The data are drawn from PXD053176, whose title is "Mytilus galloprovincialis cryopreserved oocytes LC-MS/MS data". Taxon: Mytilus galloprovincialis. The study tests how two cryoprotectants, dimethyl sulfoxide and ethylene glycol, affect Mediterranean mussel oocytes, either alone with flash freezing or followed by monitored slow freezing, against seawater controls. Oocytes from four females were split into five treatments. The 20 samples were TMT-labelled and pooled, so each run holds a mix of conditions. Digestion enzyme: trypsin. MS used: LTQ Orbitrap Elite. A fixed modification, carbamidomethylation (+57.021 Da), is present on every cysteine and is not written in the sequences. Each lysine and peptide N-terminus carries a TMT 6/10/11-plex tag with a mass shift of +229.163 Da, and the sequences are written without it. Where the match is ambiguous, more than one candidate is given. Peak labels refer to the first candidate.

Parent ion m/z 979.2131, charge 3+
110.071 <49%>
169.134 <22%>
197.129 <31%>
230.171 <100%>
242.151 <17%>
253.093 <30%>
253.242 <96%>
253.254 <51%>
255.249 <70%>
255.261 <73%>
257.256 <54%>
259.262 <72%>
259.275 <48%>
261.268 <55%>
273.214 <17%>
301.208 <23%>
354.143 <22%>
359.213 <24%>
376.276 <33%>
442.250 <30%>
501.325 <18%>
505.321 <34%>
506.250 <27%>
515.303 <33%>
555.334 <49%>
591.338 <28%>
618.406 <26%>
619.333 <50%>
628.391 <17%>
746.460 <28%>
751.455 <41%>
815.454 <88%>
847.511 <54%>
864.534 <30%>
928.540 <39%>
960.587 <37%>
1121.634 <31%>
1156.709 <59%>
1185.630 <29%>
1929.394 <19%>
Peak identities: 230.171 intact tag, 815.454 b5, 1156.709 y8, 847.511 y5, 619.333 b3, 110.071 H immonium, 555.334 b3-CH4SO, 751.455 b5-CH4SO, 928.540 b6, 960.587 y6, 505.321 y2, 376.276 y1, 442.250 b2-CH4SO, 1185.630 b8, 591.338 a3, 746.460 y4, 506.250 b2, 618.406 y3, 359.213 b1, 354.143 internal THD
Plausible peptides:
  EM[Oxidation]IPVIQEITHDQPVITQIEK (99%)
PTMs: oxidation on M2
Elemental formula: C125[13C]8H221N29[15N]2O40S
Precursor mass error: +1.1 ppm
Matched intensity: 51%
Backbone bonds with an ion: 13 of 20
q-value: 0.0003
Residues the ladder does not order: P4-V5, Q7-E8, I9-Q13, P14-V15